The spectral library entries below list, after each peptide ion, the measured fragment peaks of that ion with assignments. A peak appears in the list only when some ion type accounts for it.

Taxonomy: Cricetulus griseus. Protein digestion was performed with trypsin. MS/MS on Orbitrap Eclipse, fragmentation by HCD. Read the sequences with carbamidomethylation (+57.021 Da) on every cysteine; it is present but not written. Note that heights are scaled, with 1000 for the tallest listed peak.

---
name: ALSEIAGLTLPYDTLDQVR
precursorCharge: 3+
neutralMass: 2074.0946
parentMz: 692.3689
peak_list:
  157.133: 346  # a2
  175.119: 101  # y1
  185.128: 155  # b2
  217.081: 112  # internal SE
  376.151: 156  # internal PYD
  402.247: 147  # y3
  517.275: 276  # y4
  553.776: 482  # y9^2
  630.357: 190  # y5
  731.403: 238  # y6
  838.464: 182  # b9-18
  846.429: 508  # y7
  856.475: 107  # b9
  1106.545: 1000  # y9
Match probability: 99%

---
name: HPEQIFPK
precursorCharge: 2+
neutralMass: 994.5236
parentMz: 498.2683
peak_list:
  110.071: 1000  # H immonium
  120.080: 219  # F immonium
  129.101: 259  # y1-18
  147.112: 194  # y1
  226.155: 96  # y2-18
  235.118: 224  # b2
  244.165: 564  # y2
  429.739: 241  # y7^2
  468.245: 87  # internal PEQI
  489.262: 276  # precursor-18^2
  605.301: 121  # b5
  615.310: 101  # internal PEQIF
  734.361: 216  # b6-18
  752.366: 209  # b6
  858.470: 316  # y7
Match probability: 99%

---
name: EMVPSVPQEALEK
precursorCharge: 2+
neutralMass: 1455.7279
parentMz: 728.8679
peak_list:
  157.097: 37  # internal PS-28
  167.081: 211  # internal PS-18
  185.091: 275  # internal PS
  226.119: 44  # internal PQ
  233.095: 430  # a2
  243.079: 87  # b2-18
  258.144: 35  # y2-18
  261.090: 750  # b2
  266.149: 209  # internal VPS-18
  284.160: 132  # internal VPS
  342.147: 66  # b3-18
  355.162: 43  # internal PQE
  360.159: 84  # b3
  407.719: 41  # y7^2
  426.200: 70  # internal PQEA
  460.275: 45  # y4
  539.284: 65  # internal PQEAL
  549.294: 415  # y10^2
  589.320: 50  # y5
  598.831: 44  # y11^2
  668.322: 86  # internal PQEALE
  814.428: 979  # y7
  913.492: 103  # y8
  1000.534: 139  # y9
  1097.579: 1000  # y10
  1196.652: 54  # y11
Match probability: 99%

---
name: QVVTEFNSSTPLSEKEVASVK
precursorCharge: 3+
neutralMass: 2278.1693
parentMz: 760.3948
peak_list:
  183.112: 501  # internal VT-18
  200.139: 802  # a2
  201.124: 225  # internal VT
  210.124: 186  # b2-18
  228.134: 498  # b2
  231.095: 182  # internal TE
  327.201: 174  # b3
  387.187: 143  # internal EKE
  411.225: 170  # b4-17
  545.304: 240  # y10^2
  593.835: 585  # y11^2
  644.359: 154  # y12^2
  731.398: 224  # y14^2
  754.391: 733  # precursor-18^3
  788.413: 377  # y15^2
  861.947: 615  # y16^2
  926.465: 348  # y17^2
  976.989: 594  # y18^2
  1026.527: 552  # y19^2
  1186.663: 1000  # y11
  1287.709: 170  # y12
  1374.750: 144  # y13
Match probability: 99%